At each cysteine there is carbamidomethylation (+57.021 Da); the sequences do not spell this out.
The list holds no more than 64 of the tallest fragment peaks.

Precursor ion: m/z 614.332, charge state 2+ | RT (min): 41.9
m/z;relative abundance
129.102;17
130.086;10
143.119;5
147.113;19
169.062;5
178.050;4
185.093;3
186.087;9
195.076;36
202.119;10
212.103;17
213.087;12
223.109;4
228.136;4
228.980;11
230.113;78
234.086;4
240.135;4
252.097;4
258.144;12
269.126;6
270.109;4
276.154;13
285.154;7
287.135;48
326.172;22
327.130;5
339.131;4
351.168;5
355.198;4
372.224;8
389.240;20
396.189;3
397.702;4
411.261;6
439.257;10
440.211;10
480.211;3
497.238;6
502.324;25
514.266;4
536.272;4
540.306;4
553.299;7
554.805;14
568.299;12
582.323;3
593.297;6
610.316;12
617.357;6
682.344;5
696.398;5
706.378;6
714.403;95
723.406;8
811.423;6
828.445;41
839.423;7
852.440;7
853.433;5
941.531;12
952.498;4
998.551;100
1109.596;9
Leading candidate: TQGLNPDILEK, near certain, 99%
Modified residues: none
Explained intensity: 77%
Bond coverage: 9 of 10
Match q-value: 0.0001
Fragment assignments:
mz,ion
129.102,y_1-18
130.086,y_1-17
147.113,y_1
186.087,int QG
202.119,a_2
212.103,b_2-18
213.087,b_2-17
228.136,int LN
230.113,b_2
258.144,y_2-18
269.126,b_3-18
270.109,b_3-17
276.154,y_2
285.154,int GLN
287.135,b_3
326.172,int PDI
327.130,int NPD
389.240,y_3
439.257,int PDIL
440.211,int LNPD
497.238,b_5-17
502.324,y_4
514.266,b_5
554.805,y_10-18^2+
568.299,int PDILE
617.357,y_5
696.398,y_6-18
714.403,y_6
811.423,y_7-17
828.445,y_7
839.423,b_8
941.531,y_8
998.551,y_9

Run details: Sample conditions: organism: Metallosphaera javensis; material: whole cells; treatment: none (host monoculture). Digestion protease: trypsin. Acquisition: HCD on Orbitrap Exploris 480.